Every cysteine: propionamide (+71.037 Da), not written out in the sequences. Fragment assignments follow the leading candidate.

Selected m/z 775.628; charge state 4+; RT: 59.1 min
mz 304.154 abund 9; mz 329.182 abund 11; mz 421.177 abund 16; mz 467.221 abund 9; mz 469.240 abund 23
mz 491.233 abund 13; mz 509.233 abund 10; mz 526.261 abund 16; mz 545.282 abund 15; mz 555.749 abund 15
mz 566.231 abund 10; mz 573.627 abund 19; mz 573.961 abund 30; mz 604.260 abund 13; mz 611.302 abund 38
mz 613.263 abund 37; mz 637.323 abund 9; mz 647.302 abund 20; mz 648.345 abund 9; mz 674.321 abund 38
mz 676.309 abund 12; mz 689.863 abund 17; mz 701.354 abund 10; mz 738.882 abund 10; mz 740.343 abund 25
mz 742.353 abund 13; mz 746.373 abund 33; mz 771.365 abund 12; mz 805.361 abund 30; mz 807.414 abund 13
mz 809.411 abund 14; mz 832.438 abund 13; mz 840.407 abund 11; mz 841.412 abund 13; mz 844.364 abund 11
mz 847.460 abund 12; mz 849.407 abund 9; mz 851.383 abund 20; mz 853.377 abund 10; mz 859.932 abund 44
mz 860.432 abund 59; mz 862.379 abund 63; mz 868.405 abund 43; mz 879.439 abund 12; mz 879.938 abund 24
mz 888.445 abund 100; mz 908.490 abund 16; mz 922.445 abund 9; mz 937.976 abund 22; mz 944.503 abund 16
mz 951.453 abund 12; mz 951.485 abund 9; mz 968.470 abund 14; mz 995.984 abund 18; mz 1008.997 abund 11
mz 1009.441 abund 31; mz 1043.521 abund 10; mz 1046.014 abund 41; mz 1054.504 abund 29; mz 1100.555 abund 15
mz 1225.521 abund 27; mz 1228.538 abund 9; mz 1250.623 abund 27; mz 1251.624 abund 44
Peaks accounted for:
611.302  y5
740.343  y6
868.405  y7
1054.504  y9
1250.623  y11
689.863  y12 2+
859.932  y15 2+
573.627  y15 3+
888.445  y16 2+
937.976  y17 2+
1046.014  y19 2+
674.321  b5
805.361  b6
862.379  b7
1009.441  b8
555.749  b9 2+
1225.521  b10
613.263  b10 2+
329.182  y3-H2O
851.383  y7-NH3
879.439  y16-H2O 2+
879.938  y16-NH3 2+
844.364  b7-H2O
604.260  b10-H2O 2+
771.365  precursor-NH3 4+
469.240  internal PENK
573.961  y15 3+ isotope
860.432  y15 2+ isotope
Hits:
  CKLEEMGFTDVGPENKPVSVQETYEAK [99%]
Theoretical neutral mass: 3098.4577 Da
Bond coverage: 14 of 26
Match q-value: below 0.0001
Protein match: Septin-10 (SEPTIN10, Q9P0V9)
Organism: Homo sapiens
Measured neutral mass: 3098.483 Da
Stretches of unproven order: C1-E5, P13-N15, P17-V18, S19-V20, T23-K27

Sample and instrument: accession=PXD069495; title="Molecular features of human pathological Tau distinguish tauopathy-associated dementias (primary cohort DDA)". The material is from Homo sapiens. Experimental condition: material: cerebral cortex; clinical group: Alzheimer disease; extract: sarkosyl-insoluble fraction. The digestion used trypsin. Mass spectrometer used: timsTOF Pro.